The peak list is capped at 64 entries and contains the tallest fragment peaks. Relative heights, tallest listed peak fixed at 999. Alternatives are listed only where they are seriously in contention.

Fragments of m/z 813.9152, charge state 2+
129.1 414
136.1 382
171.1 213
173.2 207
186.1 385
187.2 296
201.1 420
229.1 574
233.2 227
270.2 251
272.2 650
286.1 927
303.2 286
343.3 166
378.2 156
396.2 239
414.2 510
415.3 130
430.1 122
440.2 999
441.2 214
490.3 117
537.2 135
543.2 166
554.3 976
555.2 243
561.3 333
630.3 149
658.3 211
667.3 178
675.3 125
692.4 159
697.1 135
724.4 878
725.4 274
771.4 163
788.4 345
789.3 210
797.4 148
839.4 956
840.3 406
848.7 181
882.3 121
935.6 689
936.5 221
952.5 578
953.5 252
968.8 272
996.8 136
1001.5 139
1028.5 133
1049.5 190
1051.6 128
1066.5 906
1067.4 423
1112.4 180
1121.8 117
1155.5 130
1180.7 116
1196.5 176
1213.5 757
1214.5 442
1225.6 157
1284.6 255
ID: [Formyl]-SLGQFNLDGINPAPR
P(correct): 0.40
Other candidates: S[Formyl]LGQFNLDGINPAPR, 0.40
The doubt is over which residue is modified.
Observed mass: 1625.816 Da
Interpreted peaks, assuming the first:
129.1 414 none
136.1 382 none
171.1 213 none
173.2 207 none
186.1 385 none
187.2 296 none
201.1 420 a2
229.1 574 b2
233.2 227 none
270.2 251 none
272.2 650 y2
286.1 927 b3
303.2 286 none
343.3 166 y3
378.2 156 none
396.2 239 b4-H2O
414.2 510 b4
415.3 130 b4 isotope
430.1 122 none
440.2 999 y4
441.2 214 y4 isotope
490.3 117 none
537.2 135 y5-NH3
543.2 166 b5-H2O
554.3 976 y5
555.2 243 y5 isotope
561.3 333 b5
630.3 149 none
658.3 211 b6-NH3
667.3 178 y6
675.3 125 b6
692.4 159 none
697.1 135 none
724.4 878 y7
725.4 274 y7 isotope
771.4 163 none
788.4 345 b7
789.3 210 b7 isotope
797.4 148 none
839.4 956 y8
840.3 406 y8 isotope
848.7 181 none
882.3 121 none
935.6 689 none
936.5 221 none
952.5 578 y9
953.5 252 y9 isotope
968.8 272 none
996.8 136 none
1001.5 139 none
1028.5 133 none
1049.5 190 none
1051.6 128 none
1066.5 906 y10
1067.4 423 y10 isotope
1112.4 180 none
1121.8 117 none
1155.5 130 none
1180.7 116 none
1196.5 176 none
1213.5 757 y11
1214.5 442 y11 isotope
1225.6 157 none
1284.6 255 b12

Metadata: Digestion was done with trypsin. Fragment spectra were generated by HCD and measured on Orbitrap Fusion. Low-resolution MS/MS; allow 0.5 m/z on fragment masses.